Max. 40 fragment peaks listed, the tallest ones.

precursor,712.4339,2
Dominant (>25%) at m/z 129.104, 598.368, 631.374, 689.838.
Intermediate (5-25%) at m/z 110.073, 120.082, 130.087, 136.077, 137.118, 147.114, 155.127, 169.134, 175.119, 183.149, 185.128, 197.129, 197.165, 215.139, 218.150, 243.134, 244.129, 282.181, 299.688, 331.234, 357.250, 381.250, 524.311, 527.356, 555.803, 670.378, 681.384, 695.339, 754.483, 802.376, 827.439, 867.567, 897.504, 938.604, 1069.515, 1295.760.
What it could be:
  KDLEAIVQPVIAK (confidence 99%)
Chemical formula: C65H114N16O19
Monoisotopic mass: 1422.8446 Da
Precursor mass error: +6.1 ppm
Explained intensity: 29%
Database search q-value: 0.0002
Protein's organism: Drosophila melanogaster
Residues the ladder does not order: L3-E4, V7-Q8, P9-V10
Assignments: 129.104 (y1-H2O), 130.087 (y1-NH3), 147.114 (y1), 218.150 (y2), 244.129 (b2), 331.234 (y3), 381.250 (PVIA internal), 527.356 (y5), 670.378 (b6), 754.483 (y7), 867.567 (y8), 897.504 (b8), 938.604 (y9), 1295.760 (y12)

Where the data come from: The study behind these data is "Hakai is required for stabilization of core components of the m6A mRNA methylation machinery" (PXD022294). Sample from Drosophila melanogaster. Conditions of this sample: strain: S2R+; material: cells; silac mix: Hakai knockdown (heavy) vs lacZ control knockdown (light), forward. Proteolytic enzyme: trypsin. MS instrument: Q Exactive Plus | fragmentation: HCD.